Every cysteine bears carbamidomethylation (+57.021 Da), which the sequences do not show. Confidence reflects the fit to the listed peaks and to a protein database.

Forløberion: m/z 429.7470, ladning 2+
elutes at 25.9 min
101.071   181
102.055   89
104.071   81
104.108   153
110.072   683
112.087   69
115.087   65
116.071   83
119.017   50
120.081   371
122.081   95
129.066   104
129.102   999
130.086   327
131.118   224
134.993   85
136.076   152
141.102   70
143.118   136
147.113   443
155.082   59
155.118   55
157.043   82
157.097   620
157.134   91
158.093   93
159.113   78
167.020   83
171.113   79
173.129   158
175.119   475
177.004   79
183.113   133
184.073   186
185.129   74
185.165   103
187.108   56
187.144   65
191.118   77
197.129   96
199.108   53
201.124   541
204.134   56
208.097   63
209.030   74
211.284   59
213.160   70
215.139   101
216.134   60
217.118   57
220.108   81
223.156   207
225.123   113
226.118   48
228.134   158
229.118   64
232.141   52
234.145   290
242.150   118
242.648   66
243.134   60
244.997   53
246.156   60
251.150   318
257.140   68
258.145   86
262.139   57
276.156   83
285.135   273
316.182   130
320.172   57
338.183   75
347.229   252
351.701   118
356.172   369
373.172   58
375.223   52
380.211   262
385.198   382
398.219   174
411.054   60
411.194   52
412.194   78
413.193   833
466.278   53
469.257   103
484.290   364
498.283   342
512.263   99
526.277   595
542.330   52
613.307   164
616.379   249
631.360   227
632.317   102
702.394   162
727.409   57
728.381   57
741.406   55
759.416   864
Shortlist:
1) VGAFHISK (0.99)
Theoretical neutral mass: 857.4759 Da
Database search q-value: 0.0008
Fragment matches: 110.072 -> imm(H); 120.081 -> imm(F); 129.102 -> a2; 130.086 -> y1-17; 147.113 -> y1; 157.097 -> b2; 216.134 -> y2-18; 217.118 -> y2-17; 228.134 -> b3; 234.145 -> y2; 242.648 -> y4^2; 316.182 -> y5^2; 320.172 -> int(HIS-18); 338.183 -> int(HIS); 347.229 -> y3; 351.701 -> y6^2; 356.172 -> int(AFH); 380.211 -> y7^2; 398.219 -> int(FHI); 413.193 -> int(GAFH); 466.278 -> y4-18; 469.257 -> int(AFHI); 484.290 -> y4; 512.263 -> b5; 631.360 -> y5; 702.394 -> y6; 741.406 -> y7-18; 759.416 -> y7

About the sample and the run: The sample under study is from Macrostomum lignano. The proteins were cleaved with trypsin. Instrument = Q Exactive; fragmentation = HCD.